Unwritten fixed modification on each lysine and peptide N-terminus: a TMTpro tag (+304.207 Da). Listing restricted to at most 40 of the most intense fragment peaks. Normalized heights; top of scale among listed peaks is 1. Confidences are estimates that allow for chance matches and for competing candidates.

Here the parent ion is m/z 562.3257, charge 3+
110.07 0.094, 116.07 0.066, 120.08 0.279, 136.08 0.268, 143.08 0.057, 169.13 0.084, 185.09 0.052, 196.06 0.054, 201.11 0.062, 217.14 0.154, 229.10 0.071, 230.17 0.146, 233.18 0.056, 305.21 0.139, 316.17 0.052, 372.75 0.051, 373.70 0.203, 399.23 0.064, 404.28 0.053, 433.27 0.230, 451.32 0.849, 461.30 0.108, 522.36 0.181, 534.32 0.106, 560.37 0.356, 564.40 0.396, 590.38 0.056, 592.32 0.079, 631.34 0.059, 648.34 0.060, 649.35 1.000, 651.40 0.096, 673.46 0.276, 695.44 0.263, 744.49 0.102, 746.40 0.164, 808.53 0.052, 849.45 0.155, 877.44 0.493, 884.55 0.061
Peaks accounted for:
ion	m/z
y1 +K	451.32
y2 +L	564.40
y3 +M	695.44
y4 +I	808.53
b1 +Q	433.27
b2 +T	534.32
b3 +D	649.35
b4 +P	746.40
b5 +M	877.44
b3-H2O	631.34
a5	849.45
internal PM-CO	201.11
internal PM	229.10
whole tag	305.21
Call: QTDPMIMLK [high, 99%]
PTMs: only the fixed ones
Calculated mass: 1683.9549 Da
Share of listed intensity explained: 57%
Bond coverage: 8 of 8
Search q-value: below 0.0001
Source protein: WD40 repeat-containing protein SMU1 (SMU1, Q2TAY7)
Taxon: Homo sapiens
Precursor neutral mass: 1683.955 Da
Stretches of unproven order: none

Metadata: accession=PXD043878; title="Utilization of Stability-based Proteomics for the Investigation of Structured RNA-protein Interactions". In terms of species, the sample is from Homo sapiens. Enzyme used for proteolysis: trypsin. Acquired on Orbitrap Exploris 480 with HCD.